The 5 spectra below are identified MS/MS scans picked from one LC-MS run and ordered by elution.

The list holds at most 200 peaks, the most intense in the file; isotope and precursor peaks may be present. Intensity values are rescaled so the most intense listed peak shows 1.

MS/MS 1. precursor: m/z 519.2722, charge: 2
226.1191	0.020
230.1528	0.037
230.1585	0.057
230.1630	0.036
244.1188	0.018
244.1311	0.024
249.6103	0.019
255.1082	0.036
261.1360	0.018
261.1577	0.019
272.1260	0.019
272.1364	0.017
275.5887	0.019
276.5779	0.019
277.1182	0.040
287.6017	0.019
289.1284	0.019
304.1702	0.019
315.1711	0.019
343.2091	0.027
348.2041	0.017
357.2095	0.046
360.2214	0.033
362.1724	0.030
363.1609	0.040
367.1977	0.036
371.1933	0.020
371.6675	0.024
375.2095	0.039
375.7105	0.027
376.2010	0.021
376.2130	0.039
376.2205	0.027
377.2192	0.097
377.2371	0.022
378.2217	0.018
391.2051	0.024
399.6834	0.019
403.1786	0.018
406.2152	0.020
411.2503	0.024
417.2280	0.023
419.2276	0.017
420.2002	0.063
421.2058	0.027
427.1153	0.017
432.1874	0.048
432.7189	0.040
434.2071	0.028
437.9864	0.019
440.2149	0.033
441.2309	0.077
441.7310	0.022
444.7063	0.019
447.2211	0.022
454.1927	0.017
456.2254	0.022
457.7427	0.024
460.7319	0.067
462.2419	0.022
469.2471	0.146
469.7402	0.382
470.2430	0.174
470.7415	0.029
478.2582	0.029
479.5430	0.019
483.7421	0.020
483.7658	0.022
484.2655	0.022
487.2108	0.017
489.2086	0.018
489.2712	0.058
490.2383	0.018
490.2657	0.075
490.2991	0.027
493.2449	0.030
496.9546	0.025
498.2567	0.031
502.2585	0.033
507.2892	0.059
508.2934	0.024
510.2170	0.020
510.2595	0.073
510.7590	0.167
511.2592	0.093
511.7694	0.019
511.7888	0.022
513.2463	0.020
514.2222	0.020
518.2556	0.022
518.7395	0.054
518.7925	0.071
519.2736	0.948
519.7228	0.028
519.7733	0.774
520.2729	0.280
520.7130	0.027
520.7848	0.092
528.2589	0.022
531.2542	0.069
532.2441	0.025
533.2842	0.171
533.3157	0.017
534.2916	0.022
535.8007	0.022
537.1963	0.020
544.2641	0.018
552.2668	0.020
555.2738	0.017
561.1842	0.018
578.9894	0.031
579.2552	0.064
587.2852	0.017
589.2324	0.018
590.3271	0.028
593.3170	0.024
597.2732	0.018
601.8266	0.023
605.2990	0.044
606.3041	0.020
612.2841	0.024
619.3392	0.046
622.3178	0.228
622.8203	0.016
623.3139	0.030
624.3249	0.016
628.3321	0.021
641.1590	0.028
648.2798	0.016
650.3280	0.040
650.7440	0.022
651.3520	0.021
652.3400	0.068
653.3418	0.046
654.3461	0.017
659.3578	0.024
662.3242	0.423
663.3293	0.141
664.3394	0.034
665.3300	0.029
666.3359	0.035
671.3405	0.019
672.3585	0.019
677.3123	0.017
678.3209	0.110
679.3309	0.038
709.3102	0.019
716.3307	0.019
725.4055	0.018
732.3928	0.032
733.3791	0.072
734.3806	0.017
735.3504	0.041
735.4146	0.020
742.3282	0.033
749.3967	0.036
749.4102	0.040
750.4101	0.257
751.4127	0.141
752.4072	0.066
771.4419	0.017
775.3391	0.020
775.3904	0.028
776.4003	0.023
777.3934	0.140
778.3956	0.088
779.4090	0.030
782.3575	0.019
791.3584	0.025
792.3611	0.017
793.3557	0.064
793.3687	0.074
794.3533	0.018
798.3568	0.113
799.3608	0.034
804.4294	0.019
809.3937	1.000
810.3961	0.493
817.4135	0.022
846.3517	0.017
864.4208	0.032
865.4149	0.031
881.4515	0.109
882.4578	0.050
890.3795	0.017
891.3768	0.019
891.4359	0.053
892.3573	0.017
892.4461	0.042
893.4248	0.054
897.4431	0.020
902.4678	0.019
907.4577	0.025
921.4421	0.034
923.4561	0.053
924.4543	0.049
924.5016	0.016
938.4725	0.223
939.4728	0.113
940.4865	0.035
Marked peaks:
261.1577  y2+
360.2214  y3+
507.2892  y4+
622.3178  y5+
750.4101  y6+
881.4515  y7+
441.2309  y7++
938.4725  y8+
469.7402  y8++
531.2542  b5+
678.3209  b6+
777.3934  b7+
891.4359  b8+
244.1311  y2-NH3+
490.2657  y4-NH3+
732.3928  y6-H2O+
733.3791  y6-NH3+
367.1977  y6-NH3++
864.4208  y7-NH3+
432.7189  y7-NH3++
921.4421  y8-NH3+
460.7319  y8-H2O++
513.2463  b5-H2O+
650.3280  a6+
749.3967  a7+
510.7590  precursor-NH3++
519.2736  precursor++
362.1724  internal DFV
432.1874  internal GMKD
441.7310  y7++ M+1
470.2430  y8++ M+1
470.7415  y8++ M+2
508.2934  y4+ M+1
511.2592  precursor-NH3++ M+1
519.7733  precursor++ M+1
520.2729  precursor++ M+2
734.3806  y6-NH3+ M+1
751.4127  y6+ M+1
778.3956  b7+ M+1
882.4578  y7+ M+1
892.4461  b8+ M+1
939.4728  y8+ M+1
Leading candidate: VGMKDFVNK
Est. probability: 0.99
Not ruled out: none found

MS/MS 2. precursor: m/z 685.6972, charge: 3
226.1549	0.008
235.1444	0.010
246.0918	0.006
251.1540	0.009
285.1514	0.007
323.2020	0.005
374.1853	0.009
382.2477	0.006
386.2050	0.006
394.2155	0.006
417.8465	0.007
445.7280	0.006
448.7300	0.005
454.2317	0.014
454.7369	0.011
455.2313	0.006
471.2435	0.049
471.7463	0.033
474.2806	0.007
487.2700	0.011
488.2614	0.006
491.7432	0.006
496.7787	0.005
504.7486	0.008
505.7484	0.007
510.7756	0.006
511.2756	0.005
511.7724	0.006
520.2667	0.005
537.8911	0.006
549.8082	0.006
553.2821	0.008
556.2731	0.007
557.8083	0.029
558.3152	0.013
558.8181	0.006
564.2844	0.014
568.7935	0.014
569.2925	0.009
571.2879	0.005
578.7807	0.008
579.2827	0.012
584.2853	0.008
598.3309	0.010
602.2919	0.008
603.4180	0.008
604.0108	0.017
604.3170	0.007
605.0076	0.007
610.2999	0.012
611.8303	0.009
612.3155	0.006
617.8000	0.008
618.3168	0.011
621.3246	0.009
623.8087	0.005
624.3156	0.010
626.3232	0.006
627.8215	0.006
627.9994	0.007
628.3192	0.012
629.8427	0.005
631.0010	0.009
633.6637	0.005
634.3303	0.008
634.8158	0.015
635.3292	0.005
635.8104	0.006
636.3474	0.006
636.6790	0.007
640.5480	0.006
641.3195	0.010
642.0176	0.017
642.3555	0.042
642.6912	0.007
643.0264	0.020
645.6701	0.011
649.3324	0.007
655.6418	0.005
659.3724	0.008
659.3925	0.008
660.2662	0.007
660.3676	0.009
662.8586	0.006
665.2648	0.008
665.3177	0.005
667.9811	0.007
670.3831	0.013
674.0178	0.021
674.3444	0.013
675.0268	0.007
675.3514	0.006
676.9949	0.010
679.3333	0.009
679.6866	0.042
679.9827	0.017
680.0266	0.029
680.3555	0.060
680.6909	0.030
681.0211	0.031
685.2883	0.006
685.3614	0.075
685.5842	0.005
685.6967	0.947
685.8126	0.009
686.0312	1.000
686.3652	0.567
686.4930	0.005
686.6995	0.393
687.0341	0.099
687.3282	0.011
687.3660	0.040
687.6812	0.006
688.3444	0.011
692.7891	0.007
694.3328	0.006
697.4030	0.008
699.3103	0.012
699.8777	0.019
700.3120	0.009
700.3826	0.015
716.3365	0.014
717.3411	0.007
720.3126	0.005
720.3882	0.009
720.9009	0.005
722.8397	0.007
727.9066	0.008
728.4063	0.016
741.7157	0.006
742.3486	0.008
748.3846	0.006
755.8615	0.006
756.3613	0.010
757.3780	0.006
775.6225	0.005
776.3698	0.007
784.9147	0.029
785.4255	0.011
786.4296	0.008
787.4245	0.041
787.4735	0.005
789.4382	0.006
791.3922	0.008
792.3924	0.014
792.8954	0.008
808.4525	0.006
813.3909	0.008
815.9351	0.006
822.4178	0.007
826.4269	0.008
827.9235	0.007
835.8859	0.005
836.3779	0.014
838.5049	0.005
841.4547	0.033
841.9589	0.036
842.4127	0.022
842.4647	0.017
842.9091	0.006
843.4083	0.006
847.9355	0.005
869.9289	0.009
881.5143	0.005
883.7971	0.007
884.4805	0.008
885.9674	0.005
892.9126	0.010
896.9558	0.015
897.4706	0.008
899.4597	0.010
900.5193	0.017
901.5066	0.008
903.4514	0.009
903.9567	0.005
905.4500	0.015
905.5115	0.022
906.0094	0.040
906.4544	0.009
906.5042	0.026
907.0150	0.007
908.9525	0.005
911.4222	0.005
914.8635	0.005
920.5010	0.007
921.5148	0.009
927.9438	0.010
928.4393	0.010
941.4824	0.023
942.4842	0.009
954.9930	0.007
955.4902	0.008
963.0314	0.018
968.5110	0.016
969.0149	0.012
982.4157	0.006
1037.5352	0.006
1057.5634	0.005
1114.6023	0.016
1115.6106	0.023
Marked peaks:
1114.6023  y9+
557.8083  y9++
670.3831  y11++
784.9147  y13++
841.4547  y14++
905.5115  y15++
642.0176  y16+++
246.0918  b2+
374.1853  b3+
487.2700  b4+
602.2919  b5+
716.3365  b6+
813.3909  b7+
941.4824  b8+
471.2435  b8++
584.2853  b10++
954.9930  b16++
699.3103  b6-NH3+
510.7756  b9-H2O++
688.3444  a6+
679.6866  precursor-H2O+++
685.6967  precursor+++
471.7463  b8++ M+1
511.2756  b9-H2O++ M+1
511.7724  b9-H2O++ M+2
558.3152  y9++ M+1
558.8181  y9++ M+2
680.0266  precursor-H2O+++ M+1
680.3555  precursor-H2O+++ M+2
680.6909  precursor-H2O+++ M+3
686.0312  precursor+++ M+1
686.3652  precursor+++ M+2
686.6995  precursor+++ M+3
700.3120  b6-NH3+ M+1
717.3411  b6+ M+1
841.9589  y14++ M+1
842.4647  y14++ M+2
906.0094  y15++ M+1
906.5042  y15++ M+2
942.4842  b8+ M+1
955.4902  b16++ M+1
Leading candidate: MNKIDNPKPEIWSEILK
Est. probability: 0.99
Not ruled out: none found

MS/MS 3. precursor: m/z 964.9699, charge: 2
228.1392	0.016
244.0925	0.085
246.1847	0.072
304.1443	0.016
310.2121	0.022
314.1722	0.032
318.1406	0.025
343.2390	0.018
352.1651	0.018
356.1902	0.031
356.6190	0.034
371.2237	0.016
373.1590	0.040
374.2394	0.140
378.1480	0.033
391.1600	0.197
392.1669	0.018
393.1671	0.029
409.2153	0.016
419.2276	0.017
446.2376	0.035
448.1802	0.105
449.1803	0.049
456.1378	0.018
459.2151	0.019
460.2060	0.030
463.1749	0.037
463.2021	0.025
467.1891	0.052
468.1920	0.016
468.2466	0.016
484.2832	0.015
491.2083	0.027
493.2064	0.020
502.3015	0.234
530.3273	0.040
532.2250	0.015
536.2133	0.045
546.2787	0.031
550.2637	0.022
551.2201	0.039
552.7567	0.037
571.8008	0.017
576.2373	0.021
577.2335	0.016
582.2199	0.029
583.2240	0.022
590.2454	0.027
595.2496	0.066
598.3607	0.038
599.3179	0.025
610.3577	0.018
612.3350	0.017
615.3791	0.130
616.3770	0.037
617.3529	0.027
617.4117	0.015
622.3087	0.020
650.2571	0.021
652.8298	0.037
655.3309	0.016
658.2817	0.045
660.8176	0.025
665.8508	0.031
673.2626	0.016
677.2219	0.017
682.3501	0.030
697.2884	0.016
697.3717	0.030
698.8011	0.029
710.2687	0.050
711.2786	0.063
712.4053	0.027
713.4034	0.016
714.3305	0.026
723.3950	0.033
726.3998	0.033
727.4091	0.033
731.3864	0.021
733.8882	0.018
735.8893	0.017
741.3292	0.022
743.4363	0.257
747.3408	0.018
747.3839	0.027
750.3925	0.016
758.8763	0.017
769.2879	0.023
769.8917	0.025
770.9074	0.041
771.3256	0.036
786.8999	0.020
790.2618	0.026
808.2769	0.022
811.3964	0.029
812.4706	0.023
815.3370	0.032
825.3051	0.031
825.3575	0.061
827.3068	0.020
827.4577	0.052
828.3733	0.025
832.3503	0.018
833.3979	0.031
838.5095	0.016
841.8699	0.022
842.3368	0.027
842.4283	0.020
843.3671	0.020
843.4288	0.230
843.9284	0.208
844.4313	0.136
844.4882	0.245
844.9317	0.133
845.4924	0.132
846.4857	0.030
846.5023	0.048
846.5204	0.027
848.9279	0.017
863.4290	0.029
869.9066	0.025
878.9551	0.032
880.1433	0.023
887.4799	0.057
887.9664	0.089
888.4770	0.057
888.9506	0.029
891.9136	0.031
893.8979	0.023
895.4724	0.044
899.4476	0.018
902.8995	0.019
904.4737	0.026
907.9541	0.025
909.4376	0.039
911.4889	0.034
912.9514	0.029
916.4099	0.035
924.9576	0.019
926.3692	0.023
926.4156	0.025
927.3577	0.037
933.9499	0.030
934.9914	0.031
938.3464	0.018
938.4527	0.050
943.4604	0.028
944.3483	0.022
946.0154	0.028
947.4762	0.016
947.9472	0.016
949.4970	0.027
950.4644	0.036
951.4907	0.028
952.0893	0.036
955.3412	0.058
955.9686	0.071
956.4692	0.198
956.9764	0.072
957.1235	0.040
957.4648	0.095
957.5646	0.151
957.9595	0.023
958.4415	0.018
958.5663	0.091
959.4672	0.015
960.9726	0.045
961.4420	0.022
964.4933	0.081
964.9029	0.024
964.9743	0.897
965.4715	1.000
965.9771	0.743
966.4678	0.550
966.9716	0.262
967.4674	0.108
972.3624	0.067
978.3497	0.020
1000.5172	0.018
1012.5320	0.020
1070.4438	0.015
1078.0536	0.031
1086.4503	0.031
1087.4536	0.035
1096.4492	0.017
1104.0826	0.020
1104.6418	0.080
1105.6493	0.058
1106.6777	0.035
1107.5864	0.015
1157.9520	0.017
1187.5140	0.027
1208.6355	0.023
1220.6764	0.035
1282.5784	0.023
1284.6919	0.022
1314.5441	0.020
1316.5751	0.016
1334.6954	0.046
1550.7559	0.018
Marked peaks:
246.1847  y2+
374.2394  y3+
502.3015  y4+
615.3791  y5+
743.4363  y6+
844.4882  y7+
957.5646  y8+
1104.6418  y9+
1334.6954  y11+
769.8917  y13++
843.4288  y14++
907.9541  y15++
244.0925  b2+
391.1600  b3+
448.1802  b4+
595.2496  b5+
710.2687  b6+
825.3051  b7+
972.3624  b8+
1314.5441  b11+
484.2832  y4-H2O+
598.3607  y5-NH3+
726.3998  y6-NH3+
827.4577  y7-NH3+
899.4476  y15-NH3++
577.2335  b5-H2O+
808.2769  b7-NH3+
955.3412  b8-NH3+
955.9686  precursor-H2O++
956.4692  precursor-NH3++
964.9743  precursor++
352.1651  internal FGF
356.1902  internal QQV
467.1891  internal FGFD
392.1669  b3+ M+1
449.1803  b4+ M+1
468.1920  internal FGFD M+1
616.3770  y5+ M+1
843.9284  y14++ M+1
844.4313  y14++ M+2
844.9317  y14++ M+3
845.4924  y7+ M+1
846.5023  y7+ M+2
956.9764  precursor-NH3++ M+1
958.5663  y8+ M+1
965.4715  precursor++ M+1
965.9771  precursor++ M+2
1105.6493  y9+ M+1
Leading candidate: NEFGFDDFLTQIQQVK
Est. probability: 0.99
Not ruled out: none found

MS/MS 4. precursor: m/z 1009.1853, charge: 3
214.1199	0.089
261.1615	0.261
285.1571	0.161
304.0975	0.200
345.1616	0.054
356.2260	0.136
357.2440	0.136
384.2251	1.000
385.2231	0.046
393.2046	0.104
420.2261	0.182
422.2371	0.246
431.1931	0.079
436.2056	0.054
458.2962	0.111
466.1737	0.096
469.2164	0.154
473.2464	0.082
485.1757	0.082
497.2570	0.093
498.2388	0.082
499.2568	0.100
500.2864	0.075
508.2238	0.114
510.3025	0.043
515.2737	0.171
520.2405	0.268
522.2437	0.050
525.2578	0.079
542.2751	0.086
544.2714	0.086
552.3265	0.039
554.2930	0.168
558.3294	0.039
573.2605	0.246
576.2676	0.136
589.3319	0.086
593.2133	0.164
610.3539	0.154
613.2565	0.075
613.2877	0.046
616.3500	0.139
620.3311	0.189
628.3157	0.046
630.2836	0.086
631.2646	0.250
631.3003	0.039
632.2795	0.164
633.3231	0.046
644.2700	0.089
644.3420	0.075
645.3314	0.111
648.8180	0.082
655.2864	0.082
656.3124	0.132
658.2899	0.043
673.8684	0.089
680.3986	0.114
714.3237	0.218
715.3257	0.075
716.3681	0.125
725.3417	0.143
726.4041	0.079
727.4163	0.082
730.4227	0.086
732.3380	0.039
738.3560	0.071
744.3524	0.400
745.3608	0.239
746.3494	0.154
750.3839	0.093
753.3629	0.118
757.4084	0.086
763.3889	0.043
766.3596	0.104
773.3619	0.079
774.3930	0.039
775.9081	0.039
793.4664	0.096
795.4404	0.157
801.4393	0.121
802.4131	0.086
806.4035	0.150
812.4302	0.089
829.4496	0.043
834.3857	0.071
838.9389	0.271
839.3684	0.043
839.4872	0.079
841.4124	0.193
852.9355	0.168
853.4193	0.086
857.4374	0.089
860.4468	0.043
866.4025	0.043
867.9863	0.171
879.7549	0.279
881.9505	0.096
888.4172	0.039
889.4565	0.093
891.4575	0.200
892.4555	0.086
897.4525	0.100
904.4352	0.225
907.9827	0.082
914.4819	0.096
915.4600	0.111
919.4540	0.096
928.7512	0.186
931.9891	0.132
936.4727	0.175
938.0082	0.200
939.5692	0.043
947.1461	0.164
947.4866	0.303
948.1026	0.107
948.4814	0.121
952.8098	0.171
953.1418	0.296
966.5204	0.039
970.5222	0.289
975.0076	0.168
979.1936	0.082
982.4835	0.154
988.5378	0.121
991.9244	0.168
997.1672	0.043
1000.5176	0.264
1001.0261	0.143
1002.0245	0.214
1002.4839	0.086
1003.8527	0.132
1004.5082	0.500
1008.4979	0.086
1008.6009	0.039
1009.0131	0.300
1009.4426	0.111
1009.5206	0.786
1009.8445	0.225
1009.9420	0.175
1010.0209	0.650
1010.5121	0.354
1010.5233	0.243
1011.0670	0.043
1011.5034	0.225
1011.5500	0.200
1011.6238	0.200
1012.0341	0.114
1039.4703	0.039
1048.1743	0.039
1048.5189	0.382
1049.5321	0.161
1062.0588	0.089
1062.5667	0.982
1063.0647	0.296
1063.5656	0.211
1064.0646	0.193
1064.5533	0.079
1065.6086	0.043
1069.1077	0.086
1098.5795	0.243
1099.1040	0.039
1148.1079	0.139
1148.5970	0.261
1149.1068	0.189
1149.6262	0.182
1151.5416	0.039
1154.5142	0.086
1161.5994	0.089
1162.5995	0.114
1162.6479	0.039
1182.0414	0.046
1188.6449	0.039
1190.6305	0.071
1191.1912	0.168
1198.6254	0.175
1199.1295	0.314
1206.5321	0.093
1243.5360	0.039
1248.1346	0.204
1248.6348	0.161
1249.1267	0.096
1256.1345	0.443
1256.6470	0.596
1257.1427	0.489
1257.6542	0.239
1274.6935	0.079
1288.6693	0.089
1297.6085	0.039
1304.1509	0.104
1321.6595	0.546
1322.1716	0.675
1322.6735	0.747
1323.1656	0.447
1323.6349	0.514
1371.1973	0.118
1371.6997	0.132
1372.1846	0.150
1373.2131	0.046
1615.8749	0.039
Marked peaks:
753.3629  y6+
1062.5667  y9+
938.0082  y16++
988.5378  y17++
1062.0588  y18++
1148.1079  y20++
1198.6254  y21++
1256.1345  y22++
1321.6595  y23++
1371.1973  y24++
285.1571  b3+
384.2251  b4+
515.2737  b5+
630.2836  b6+
1151.5416  b11+
982.4835  b18++
829.4496  y14-NH3++
497.2570  b5-H2O+
498.2388  b5-NH3+
613.2565  b6-NH3+
714.3237  b7-NH3+
345.1616  internal NVM
715.3257  b7-NH3+ M+1
1063.5656  y9+ M+1
1199.1295  y21++ M+1
1256.6470  y22++ M+1
1257.1427  y22++ M+2
1257.6542  y22++ M+3
1322.1716  y23++ M+1
1322.6735  y23++ M+2
1323.1656  y23++ M+3
1371.6997  y24++ M+1
Leading candidate: GLNVMDTTAFTLSQENKLPIVVFDMNK
Est. probability: 0.90
Not ruled out: none found
Likely interfering peptide: AMLEDIAILTGGTVISEER [z=2] - y4+ 520.2405, y5+ 633.3231, y9+ 947.4866, y12+ 1274.6935

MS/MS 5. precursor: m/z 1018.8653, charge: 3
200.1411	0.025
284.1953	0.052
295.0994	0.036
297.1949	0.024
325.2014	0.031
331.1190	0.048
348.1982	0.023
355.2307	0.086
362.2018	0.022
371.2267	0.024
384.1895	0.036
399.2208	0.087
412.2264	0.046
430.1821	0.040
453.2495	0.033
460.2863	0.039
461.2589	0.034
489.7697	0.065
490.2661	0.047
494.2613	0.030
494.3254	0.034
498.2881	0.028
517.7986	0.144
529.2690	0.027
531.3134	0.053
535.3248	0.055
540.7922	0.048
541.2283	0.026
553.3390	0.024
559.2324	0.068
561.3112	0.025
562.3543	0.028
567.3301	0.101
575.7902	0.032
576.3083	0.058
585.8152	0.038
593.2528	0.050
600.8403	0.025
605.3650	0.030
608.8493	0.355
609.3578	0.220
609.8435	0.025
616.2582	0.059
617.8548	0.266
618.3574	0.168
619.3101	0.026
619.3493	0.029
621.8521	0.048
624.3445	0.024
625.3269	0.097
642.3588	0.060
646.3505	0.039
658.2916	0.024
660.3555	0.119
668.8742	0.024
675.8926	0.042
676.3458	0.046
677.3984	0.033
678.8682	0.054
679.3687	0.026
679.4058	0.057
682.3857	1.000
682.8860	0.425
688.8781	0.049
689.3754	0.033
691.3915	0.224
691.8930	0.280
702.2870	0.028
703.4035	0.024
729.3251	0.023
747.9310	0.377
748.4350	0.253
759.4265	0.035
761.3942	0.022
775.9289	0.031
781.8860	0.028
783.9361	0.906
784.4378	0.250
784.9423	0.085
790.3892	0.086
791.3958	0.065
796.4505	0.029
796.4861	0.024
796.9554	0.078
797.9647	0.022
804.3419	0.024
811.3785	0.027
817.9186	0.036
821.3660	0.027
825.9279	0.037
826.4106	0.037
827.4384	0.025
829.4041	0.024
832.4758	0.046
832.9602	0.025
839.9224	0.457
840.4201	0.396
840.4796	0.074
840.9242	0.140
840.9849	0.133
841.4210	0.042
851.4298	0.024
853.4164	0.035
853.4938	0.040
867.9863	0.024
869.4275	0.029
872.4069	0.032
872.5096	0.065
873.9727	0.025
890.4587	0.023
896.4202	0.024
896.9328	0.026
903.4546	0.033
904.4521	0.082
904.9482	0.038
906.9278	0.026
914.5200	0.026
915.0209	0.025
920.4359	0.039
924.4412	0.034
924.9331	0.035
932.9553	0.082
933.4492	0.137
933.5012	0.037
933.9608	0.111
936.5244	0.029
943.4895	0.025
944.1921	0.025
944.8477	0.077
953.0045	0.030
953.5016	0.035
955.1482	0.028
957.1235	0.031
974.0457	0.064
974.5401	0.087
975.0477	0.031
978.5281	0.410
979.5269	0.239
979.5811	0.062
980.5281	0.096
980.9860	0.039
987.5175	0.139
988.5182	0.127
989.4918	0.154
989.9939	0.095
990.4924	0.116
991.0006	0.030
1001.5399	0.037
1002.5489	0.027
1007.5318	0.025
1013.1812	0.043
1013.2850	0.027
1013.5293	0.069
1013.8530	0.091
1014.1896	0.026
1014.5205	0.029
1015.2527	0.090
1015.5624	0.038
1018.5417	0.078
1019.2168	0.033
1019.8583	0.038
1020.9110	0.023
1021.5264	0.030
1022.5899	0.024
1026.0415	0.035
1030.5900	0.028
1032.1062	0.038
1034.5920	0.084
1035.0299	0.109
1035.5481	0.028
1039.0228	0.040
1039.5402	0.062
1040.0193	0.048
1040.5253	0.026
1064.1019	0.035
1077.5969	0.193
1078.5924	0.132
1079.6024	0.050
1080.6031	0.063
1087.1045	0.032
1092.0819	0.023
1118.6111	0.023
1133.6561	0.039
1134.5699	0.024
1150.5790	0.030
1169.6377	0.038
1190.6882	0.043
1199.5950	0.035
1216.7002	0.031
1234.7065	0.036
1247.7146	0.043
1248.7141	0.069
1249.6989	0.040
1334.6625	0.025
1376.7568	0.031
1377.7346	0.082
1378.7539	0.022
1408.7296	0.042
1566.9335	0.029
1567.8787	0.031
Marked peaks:
605.3650  y5+
978.5281  y8+
489.7697  y8++
1077.5969  y9+
1190.6882  y10+
1247.7146  y11+
624.3445  y11++
1376.7568  y12+
688.8781  y12++
903.4546  y16++
953.0045  y17++
355.2307  b3+
646.3505  b5+
987.5175  b8+
1150.5790  b9+
1026.0415  y18-NH3++
618.3574  a5+
1013.1812  precursor-NH3+++
689.3754  y12++ M+1
953.5016  y17++ M+1
979.5269  y8+ M+1
980.5281  y8+ M+2
988.5182  b8+ M+1
1078.5924  y9+ M+1
1079.6024  y9+ M+2
1080.6031  y9+ M+3
Leading candidate: IQLYQNQVYVTDNVEGIVPEFLTMLK
Est. probability: 0.90
Not ruled out: none found

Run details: The sample was taken from Flavobacterium sp. F52. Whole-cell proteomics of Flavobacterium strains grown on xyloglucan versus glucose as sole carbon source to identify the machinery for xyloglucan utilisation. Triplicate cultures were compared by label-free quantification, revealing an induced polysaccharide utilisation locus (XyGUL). The sample: material: whole cells; medium: minimal A medium with glucose. The proteins underwent trypsin digestion. For these measurements the instrument was Orbitrap Fusion.